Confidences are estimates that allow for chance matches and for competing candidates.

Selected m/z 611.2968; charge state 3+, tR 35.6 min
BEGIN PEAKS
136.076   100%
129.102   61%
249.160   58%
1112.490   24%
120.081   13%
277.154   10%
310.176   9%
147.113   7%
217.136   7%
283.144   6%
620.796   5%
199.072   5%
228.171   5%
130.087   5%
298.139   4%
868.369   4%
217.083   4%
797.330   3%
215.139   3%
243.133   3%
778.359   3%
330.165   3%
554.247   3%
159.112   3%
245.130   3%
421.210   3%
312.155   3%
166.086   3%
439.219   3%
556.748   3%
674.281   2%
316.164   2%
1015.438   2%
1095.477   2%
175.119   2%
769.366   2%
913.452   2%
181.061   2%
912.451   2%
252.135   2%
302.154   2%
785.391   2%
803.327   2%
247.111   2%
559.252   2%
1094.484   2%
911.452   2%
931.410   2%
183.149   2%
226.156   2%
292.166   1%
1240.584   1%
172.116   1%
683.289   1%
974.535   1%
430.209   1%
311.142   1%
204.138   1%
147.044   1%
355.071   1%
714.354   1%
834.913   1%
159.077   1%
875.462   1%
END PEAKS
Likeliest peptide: YLESVKPFANEDEYK
Certainty: secure
Formula: C84H122N18O28 | Matched intensity: 87% | Bond coverage: 12 of 14
Assigned peaks: 120.081 is imm F, 129.102 is y_1-H2O, 130.087 is y_1-NH3, 136.076 is imm Y, 147.113 is y_1, 199.072 is ES-H2O internal, 215.139 is LE-CO internal, 217.083 is ES internal, 217.136 is PF-CO internal, 226.156 is KP internal, 228.171 is VK internal, 243.133 is LE internal, 245.130 is PF internal, 249.160 is a_2, 277.154 is b_2, 292.166 is y_2-H2O, 310.176 is y_2, 312.155 is LES-H2O internal, 316.164 is PFA internal, 330.165 is LES internal, 421.210 is y_3-H2O, 430.209 is PFAN internal, 439.219 is y_3, 554.247 is y_4, 556.748 is y_9 2+, 559.252 is PFANE internal, 620.796 is y_10 2+, 674.281 is PFANED internal, 683.289 is y_5, 769.366 is y_13-H2O 2+, 797.330 is y_6, 834.913 is y_14 2+, 868.369 is y_7, 1015.438 is y_8, 1094.484 is y_9-H2O, 1112.490 is y_9, 1240.584 is y_10

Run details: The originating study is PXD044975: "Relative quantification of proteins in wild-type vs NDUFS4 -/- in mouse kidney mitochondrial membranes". Organism: Mus musculus. Conditions of this sample: material: kidney mitochondrial membranes; genotype: wild type; health: healthy; time: age 4-5 weeks. Protein cleavage by trypsin. MS/MS on Q Exactive HF, fragmentation by HCD.